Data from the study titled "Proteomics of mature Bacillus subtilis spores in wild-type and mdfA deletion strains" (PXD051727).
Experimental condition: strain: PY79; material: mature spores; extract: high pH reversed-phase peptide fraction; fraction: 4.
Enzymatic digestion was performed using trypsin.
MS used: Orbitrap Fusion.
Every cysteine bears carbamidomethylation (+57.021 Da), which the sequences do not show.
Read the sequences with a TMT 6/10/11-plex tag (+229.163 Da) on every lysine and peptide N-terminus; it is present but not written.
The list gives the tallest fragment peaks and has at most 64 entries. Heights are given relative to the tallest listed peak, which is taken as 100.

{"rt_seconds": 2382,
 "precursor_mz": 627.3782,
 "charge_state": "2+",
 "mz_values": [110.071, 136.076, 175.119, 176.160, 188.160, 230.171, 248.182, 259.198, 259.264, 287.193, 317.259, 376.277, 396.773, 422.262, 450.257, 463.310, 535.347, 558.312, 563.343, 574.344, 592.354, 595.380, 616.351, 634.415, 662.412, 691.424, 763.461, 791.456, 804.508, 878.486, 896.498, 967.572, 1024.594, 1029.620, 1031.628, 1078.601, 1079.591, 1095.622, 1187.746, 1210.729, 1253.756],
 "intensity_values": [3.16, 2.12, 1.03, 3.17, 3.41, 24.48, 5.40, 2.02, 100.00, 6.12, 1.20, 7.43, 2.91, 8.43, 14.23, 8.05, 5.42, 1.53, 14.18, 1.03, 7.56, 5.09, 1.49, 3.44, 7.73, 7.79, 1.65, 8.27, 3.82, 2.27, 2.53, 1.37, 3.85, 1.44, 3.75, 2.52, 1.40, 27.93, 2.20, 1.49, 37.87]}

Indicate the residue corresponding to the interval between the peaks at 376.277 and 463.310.
The separation is 87.033, consistent with serine (S) at residue mass 87.032.

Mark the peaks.
376.277 [y(1) +K] | 463.310 [y(2) +S] | 592.354 [y(3) +E] | 691.424 [y(4) +V] | 804.508 [y(5) +I] | 967.572 [y(6) +Y] | 287.193 [b(1) +G] | 450.257 [b(2) +Y] | 563.343 [b(3) +I] | 662.412 [b(4) +V] | 791.456 [b(5) +E] | 878.486 [b(6) +S] | 574.344 [y(3)-H2O] | 259.198 [a(1)] | 422.262 [a(2)] | 535.347 [a(3)] | 634.415 [a(4)] | 763.461 [a(5)] | 1253.756 [precursor] | 136.076 [immonium Y] | 230.171 [whole tag]

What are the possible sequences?
GYIVESK (high, 99%)